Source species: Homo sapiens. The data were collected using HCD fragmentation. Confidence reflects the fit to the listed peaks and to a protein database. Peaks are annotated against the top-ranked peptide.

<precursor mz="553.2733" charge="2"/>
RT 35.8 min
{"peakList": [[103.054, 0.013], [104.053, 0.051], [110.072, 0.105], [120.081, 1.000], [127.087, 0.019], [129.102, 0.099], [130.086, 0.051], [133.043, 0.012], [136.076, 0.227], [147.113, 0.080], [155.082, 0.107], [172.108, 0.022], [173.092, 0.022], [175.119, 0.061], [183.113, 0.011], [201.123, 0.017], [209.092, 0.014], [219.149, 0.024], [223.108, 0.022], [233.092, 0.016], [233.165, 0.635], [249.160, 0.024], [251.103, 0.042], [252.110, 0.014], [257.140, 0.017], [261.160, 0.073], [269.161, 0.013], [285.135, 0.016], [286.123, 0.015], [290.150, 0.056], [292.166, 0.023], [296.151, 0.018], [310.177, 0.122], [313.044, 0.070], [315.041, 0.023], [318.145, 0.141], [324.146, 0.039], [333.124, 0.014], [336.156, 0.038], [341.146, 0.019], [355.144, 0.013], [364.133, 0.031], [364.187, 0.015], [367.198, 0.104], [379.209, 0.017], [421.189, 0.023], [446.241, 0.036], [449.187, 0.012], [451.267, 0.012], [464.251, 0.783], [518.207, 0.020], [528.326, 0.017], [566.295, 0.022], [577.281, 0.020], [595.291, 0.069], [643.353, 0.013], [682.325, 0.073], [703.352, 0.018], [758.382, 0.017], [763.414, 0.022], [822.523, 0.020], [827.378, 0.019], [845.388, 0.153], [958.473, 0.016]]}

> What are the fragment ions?
147.113: y1 +K | 310.177: y2 +Y | 367.198: y3 +G | 464.251: y4 +P | 595.291: y5 +M | 682.325: y6 +S | 845.388: y7 +Y | 958.473: y8 +I | 261.160: b2 +FI | 129.102: y1-H2O | 130.086: y1-NH3 | 292.166: y2-H2O | 446.241: y4-H2O | 827.378: y7-H2O | 233.165: a2 | 127.087: int. PG-CO | 155.082: int. PG | 223.108: int. YS-CO | 233.092: int. YS-H2O | 251.103: int. YS | 286.123: int. MPG | 318.145: int. PGY | 364.187: int. IYS | 449.187: int. MPGY | 104.053: M immonium | 120.081: F immonium | 136.076: Y immonium

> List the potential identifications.
FIYSMPGYK
Reliability: 0.99

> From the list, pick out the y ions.
y1, y2, y3, y4, y5, y6, y7 and y8.

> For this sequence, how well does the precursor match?
The error is +0.6 ppm relative to the theoretical m/z of 553.2730.